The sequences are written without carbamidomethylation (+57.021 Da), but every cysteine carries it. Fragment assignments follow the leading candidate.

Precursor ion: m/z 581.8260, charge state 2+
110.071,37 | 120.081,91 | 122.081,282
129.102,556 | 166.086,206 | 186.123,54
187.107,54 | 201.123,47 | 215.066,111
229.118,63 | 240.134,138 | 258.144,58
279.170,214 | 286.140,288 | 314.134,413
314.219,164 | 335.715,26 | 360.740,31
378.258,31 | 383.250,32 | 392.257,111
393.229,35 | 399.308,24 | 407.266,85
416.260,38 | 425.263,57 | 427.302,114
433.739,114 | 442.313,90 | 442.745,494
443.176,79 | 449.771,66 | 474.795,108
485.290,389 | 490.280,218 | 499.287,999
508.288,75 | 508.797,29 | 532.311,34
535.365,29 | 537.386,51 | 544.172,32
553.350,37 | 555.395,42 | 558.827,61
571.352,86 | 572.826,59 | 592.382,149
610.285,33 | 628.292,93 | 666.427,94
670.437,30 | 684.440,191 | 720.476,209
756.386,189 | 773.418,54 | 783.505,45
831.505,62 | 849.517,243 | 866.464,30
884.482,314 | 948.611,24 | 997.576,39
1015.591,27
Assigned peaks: {"166.086": "y1", "279.170": "y2", "407.266": "y3", "535.365": "y4", "592.382": "y5", "720.476": "y6", "360.740": "y6²⁺", "849.517": "y7", "425.263": "y7²⁺", "474.795": "y8²⁺", "532.311": "y9²⁺", "215.066": "b2", "314.134": "b3", "443.176": "b4", "286.140": "b5²⁺", "628.292": "b6", "756.386": "b7", "884.482": "b8", "442.745": "b8²⁺", "997.576": "b9", "499.287": "b9²⁺", "831.505": "y7-H2O", "416.260": "y7-H2O²⁺", "610.285": "b6-H2O", "866.464": "b8-H2O", "433.739": "b8-H2O²⁺", "490.280": "b9-H2O²⁺", "572.826": "prec-H2O²⁺", "186.123": "int KG", "201.123": "int VE-CO", "229.118": "int VE", "240.134": "int EK-H2O", "258.144": "int EK", "314.219": "int KGK", "427.302": "int GKKI", "442.313": "int KGKK", "120.081": "Imm-F"}
Proposed peptide: [+42.0106]-GDVEKGKKIF
P(correct): 99%
Modifications: acetylation on the N-terminus
Precursor error: -1.7 ppm
Matched intensity: 70%
Bond coverage: 9 of 9
Protein: Cytochrome c (CYCS, P99999)
Organism: Homo sapiens

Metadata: Source species: Homo sapiens. How were the ions fragmented? By HCD.